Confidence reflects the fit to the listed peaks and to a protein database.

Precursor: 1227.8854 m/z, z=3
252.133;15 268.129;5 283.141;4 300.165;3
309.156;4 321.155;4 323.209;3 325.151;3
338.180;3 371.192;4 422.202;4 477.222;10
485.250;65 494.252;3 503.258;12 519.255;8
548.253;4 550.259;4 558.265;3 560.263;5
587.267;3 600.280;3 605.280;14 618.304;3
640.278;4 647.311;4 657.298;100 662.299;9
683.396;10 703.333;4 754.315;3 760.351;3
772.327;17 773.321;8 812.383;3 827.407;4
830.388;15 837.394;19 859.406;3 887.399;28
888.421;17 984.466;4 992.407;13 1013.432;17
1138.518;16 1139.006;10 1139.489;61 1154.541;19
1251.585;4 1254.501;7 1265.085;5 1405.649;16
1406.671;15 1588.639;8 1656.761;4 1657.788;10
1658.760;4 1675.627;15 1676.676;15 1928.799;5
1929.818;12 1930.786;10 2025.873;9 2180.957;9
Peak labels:
ion	m/z
GPP internal	252.13
GPP(ox) internal	268.13
b3	283.14
GPPG internal	309.16
y2-NH3	321.16
GPP(ox)G internal	325.15
y2	338.18
P(ox)GPPG internal	422.20
b5	477.22
y3	485.25
PPGPPG internal	503.26
PP(ox)GPPG internal	519.26
PQGHQ internal	548.25
b6-H2O	587.27
y4	600.28
b6	605.28
y5-NH3	640.28
y5	657.30
b7	662.30
b16^2	703.33
y6-H2O	754.32
y6	772.33
b9-H2O	812.38
b9	830.39
b10	887.40
b11	984.47
y8	992.41
y19^2	1013.43
y22^2	1139.01
y9	1139.49
b13	1154.54
b14	1251.59
y10	1254.50
b16	1405.65
y14	1588.64
b19	1656.76
y18	1928.80
y19	2025.87
Hits:
- GPQGHQGPAGPP(ox)GPPGPPGPPGVSGGGYDFGYDGDFYR - fair
- GPQGHQGPAGPPGPP(ox)GPPGPPGVSGGGYDFGYDGDFYR - speculative
Measured neutral mass: 3680.634 Da

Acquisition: Sampled organism(s): Homo sapiens. The sample: material: skin, forearm (sun-exposed); extract: insoluble ECM fraction (CNBr digest). Proteins were proteolysed with trypsin. The spectra were recorded on LTQ Orbitrap Velos.